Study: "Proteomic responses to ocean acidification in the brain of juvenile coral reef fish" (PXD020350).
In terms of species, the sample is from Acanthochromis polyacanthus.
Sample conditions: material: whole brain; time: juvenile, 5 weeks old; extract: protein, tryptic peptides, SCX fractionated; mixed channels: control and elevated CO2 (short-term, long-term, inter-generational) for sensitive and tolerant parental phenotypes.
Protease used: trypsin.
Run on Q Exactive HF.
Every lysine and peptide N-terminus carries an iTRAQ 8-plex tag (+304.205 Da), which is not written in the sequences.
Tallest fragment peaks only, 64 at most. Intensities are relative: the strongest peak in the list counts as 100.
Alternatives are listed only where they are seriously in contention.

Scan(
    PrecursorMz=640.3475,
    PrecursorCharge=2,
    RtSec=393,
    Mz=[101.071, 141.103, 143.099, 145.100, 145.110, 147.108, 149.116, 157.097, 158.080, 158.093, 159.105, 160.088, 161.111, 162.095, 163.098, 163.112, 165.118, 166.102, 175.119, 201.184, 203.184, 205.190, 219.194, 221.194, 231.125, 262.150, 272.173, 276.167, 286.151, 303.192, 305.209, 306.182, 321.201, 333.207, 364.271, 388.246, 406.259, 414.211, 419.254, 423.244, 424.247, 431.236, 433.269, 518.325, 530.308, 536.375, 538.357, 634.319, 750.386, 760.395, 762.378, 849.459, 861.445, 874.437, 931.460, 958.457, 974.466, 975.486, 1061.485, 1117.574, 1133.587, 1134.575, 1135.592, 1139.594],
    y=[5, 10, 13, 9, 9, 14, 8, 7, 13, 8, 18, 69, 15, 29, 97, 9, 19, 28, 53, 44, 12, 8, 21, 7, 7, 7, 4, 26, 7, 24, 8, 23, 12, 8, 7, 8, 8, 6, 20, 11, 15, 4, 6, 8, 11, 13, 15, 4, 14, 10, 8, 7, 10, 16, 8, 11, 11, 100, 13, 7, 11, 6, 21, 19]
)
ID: TNTEVQQR
Confidence in the match: fairly confident
Not ruled out: none found
Mods: only the fixed ones
Chemical formula: C45[13C]7H90N17[15N]O19
Mass error: -2.4 ppm
Share of listed intensity explained: 14%
Cleavages seen: 5 of 7
Observed mass: 1278.680 Da
Fragment annotation:
- y1, 175.119
- y3, 431.236
- y4, 530.308
- y6, 760.395
- y7, 874.437
- b1, 406.259
- b4, 750.386
- b5, 849.459
- y1-NH3, 158.093
- y2-NH3, 286.151
- y3-NH3, 414.211
- Imm-Q, 101.071